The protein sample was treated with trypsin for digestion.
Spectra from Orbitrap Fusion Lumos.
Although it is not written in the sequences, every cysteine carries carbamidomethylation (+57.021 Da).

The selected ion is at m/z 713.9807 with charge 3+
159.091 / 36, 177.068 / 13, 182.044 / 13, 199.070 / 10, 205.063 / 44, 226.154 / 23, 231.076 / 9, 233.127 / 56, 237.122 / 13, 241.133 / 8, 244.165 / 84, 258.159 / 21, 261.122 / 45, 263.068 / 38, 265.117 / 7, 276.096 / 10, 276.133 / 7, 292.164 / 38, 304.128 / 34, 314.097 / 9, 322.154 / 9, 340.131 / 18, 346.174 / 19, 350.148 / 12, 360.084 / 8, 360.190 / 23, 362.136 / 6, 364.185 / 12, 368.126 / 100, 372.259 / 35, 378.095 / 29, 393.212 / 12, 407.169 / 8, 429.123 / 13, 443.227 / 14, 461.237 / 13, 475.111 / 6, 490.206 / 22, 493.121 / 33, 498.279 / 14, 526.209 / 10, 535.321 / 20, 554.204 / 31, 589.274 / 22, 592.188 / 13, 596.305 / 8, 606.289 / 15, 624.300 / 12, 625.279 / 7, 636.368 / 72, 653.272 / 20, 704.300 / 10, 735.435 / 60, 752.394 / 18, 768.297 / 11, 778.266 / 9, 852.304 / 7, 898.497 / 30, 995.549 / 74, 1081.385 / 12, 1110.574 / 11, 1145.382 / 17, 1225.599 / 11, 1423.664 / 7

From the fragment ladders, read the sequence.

Precursor (3+) at m/z 713.9807: neutral mass 2138.920 Da.

y ladder from the C-terminus, baseline water + proton = 19.018:
y2 244.165: +225.147 = a gap that may be K + P (this step gives no order)
y3 372.259: +128.094 = K
y4 535.321: +163.062 = Y
y5 636.368: +101.047 = T
y6 735.435: +99.067 = V
y7 898.497: +163.062 = Y
y8 995.549: +97.052 = P
y9 1110.574: +115.025 = D
y10 1225.599: +115.025 = D
From the final y ion to the whole peptide (MH+): 914.33 = a gap that this step does not resolve

b fragments, read from the N-terminus, starting with one proton (1.007):
b2 205.063: +204.056 = a gap that may be G + M(+15.99) (this step gives no order)
b3 368.126: +163.063 = Y
b4 554.204: +186.078 = W
b5 653.272: +99.068 = V
b6 768.297: +115.025 = D
b ion 1145.382: +377.085 = a gap that this step does not resolve

Between the cleavages of b 768.297 and y 1225.599, by the precursor mass: 147.04 = M(+15.99)

Reading, N- to C-terminus: (204.056 Da)YWVDM[Oxidation]DDPYVTYK(225.147 Da) (unresolved stretches are given as masses).

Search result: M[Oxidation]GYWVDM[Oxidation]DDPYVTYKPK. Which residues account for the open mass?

The gap of 204.056 is M[Oxidation]G, calculated 204.057.
The gap of 225.147 is PK, calculated 225.148.
Calculated mass 2138.933 Da; observed 2138.920 Da.

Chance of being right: 0.99
Fragment matches: imm W 159.09, a2+ 177.07, b2+ 205.06, y2-H2O+ 226.15, int. PY-CO 233.13, int. TY-CO 237.12, y2+ 244.17, int. PY 261.12, int. DM[Oxidation] 263.07, int. TY 265.12, int. YK 292.16, b3-CH4SO+ 304.13, int. YW-CO 322.15, a3+ 340.13, int. YVT-H2O 346.17, int. YW 350.15, int. PYV 360.19, int. VDM[Oxidation] 362.14, int. YVT 364.19, b3+ 368.13, y3+ 372.26, int. DM[Oxidation]D 378.10, int. TYK 393.21, int. GYW 407.17, int. PYVT 461.24, b4-CH4SO+ 490.21, int. DM[Oxidation]DD 493.12, y8++ 498.28, a4+ 526.21, y4+ 535.32, b4+ 554.20, b5-CH4SO+ 589.27, int. PYVTY 624.30, a5+ 625.28, y5+ 636.37, b5+ 653.27, b6-CH4SO+ 704.30, y6+ 735.44, int. PYVTYK 752.39, b6+ 768.30, y7+ 898.50, y8+ 995.55, b9-CH4SO+ 1081.39, y9+ 1110.57, b9+ 1145.38, y10+ 1225.60, y12-CH4SO+ 1423.66